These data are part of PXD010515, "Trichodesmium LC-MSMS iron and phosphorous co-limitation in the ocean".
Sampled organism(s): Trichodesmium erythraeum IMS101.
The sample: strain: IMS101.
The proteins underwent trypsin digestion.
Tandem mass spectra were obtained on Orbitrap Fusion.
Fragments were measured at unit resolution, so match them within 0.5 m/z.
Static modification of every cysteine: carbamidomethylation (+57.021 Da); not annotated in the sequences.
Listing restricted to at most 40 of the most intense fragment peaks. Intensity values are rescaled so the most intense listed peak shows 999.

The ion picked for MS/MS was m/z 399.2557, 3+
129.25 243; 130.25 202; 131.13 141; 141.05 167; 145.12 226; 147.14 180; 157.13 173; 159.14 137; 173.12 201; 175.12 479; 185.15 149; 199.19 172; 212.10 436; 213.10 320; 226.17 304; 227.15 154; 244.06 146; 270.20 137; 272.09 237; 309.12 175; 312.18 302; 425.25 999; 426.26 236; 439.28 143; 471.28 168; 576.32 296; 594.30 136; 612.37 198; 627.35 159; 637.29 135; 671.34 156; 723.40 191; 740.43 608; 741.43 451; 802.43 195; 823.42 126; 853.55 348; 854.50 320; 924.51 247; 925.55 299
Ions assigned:
147.14  y1 +K
471.28  y4 +PNL
627.35  y5 +R
740.43  y6 +L
853.55  y7 +I
924.51  y8 +A
309.12  y8 3+
272.09  b3 +IGT
723.40  y6-NH3
244.06  a3
Proposed peptide: IGTAILRPNLK, probability 99%
Calculated mass: 1194.7448 Da; Mass error: +0.4 ppm; Intensity explained: 24%; From protein: Phosphate acyltransferase (plsX, Q114K1); Location: 265-275; Species: Trichodesmium erythraeum; Neutral mass: 1194.745 Da